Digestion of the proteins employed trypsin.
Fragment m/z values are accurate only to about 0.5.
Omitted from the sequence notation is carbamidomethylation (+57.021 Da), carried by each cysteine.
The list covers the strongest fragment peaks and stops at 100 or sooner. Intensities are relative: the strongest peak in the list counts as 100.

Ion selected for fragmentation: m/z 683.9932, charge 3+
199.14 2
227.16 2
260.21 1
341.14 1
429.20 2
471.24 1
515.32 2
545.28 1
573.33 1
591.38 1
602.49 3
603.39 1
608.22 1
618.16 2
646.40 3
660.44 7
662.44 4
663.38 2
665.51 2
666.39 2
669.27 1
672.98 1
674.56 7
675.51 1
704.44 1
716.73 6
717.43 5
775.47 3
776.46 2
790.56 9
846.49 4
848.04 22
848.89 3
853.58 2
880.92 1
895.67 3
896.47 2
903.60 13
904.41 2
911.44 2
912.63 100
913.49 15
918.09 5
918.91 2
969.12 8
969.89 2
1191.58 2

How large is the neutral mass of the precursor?
2048.958 Da, the result of (m/z minus 1.00728) times 3.

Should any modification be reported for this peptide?
Yes. Reportable: oxidation on M14.

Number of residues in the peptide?
Number of residues: 17.

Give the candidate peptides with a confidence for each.
LLEDFIDDTEHLSM[Oxidation]DLK
Assignment confidence: firm, 99%

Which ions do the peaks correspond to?
y11 2+ (660.44), y12 2+ (716.73), y13 2+ (790.56), y14 2+ (848.04), y15 2+ (912.63), y16 2+ (969.12), y16 3+ (646.40), b2 (227.16), b7 (846.49), b10 (1191.58), y15-H2O 2+ (903.60)

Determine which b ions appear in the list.
b2, b7 and b10.

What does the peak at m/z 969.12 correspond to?
m/z 969.12 is due to y16 2+, that is, the last 16 residues (LEDFIDDTEHLSMDLK), charge 2+.

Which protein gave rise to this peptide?
DUF155 domain-containing protein (A0A8W8KCY6), residues 313 to 329; the same sequence is also encoded elsewhere (other genes: 1).